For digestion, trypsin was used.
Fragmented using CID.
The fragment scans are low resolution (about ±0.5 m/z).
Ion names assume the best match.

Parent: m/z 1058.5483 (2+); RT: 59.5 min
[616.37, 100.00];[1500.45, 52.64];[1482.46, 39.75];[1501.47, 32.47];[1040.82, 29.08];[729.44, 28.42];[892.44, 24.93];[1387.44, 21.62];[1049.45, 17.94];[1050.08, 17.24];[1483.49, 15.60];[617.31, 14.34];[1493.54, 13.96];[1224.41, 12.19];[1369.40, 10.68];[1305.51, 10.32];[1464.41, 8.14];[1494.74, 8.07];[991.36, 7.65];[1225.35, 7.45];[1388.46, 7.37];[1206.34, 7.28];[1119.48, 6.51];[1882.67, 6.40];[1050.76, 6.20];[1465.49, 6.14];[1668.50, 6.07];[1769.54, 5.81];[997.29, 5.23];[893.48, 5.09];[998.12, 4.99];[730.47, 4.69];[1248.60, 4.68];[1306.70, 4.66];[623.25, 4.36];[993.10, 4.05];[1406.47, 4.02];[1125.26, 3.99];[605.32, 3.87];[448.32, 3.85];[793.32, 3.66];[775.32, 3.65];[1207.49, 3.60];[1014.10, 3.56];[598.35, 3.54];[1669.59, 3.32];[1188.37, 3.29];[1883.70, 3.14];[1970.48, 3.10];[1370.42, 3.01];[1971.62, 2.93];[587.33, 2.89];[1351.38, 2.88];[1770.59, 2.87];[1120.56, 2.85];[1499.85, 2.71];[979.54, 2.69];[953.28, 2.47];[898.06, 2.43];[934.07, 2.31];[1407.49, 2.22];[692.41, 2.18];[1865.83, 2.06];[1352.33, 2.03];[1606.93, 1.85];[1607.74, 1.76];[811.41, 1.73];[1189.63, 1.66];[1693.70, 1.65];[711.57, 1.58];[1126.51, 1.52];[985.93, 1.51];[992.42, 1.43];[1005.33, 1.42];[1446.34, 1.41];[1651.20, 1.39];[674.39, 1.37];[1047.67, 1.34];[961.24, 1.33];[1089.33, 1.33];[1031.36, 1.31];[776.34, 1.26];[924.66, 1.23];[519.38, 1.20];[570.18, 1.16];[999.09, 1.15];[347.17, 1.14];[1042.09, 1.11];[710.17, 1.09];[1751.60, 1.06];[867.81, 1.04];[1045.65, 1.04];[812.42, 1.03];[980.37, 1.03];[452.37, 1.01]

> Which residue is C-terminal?
Residue: lysine (K).

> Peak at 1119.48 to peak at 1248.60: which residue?
The residue matching the gap of 129.12 is glutamate (E), residue mass 129.04.

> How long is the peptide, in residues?
The peptide has 20 residues.

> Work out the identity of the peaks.
- 448.32: y4
- 616.37: y6 +PA
- 729.44: y7 +L
- 892.44: y8 +Y
- 991.36: y9 +V
- 1119.48: y10 +Q
- 1248.60: y11 +E
- 1305.51: y12 +G
- 1406.47: y13 +T
- 1493.54: y14 +S
- 898.06: y17++ +TSI
- 623.25: b6
- 997.29: b10
- 1125.26: b11 +Q
- 1224.41: b12 +V
- 1387.44: b13 +Y
- 1500.45: b14 +L
- 1668.50: b16 +PA
- 1769.54: b17 +T
- 1882.67: b18 +L
- 793.32: b8-H2O
- 1206.34: b12-H2O
- 1369.40: b13-H2O
- 1482.46: b14-H2O
- 1865.83: b18-NH3
- 1049.45: parent-H2O++
- 617.31: y6 13C
- 730.47: y7 13C
- 893.48: y8 13C
- 992.42: y9 13C
- 1120.56: y10 13C
- 1225.35: b12 13C
- 1306.70: y12 13C
- 1407.49: y13 13C
- 1494.74: y14 13C
- 1501.47: b14 13C
- 1669.59: b16 13C
- 1770.59: b17 13C
- 1883.70: b18 13C

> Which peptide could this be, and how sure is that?
GTYTSISTGEQVYLPATLSK (99%)

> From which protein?
beta-N-acetylhexosaminidase (SAMN02745229_01788, A0A1M5YXQ4, Butyrivibrio fibrisolvens), residues 281 to 300.

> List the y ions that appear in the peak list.
y4, y6, y7, y8, y9, y10, y11, y12, y13, y14 and y17.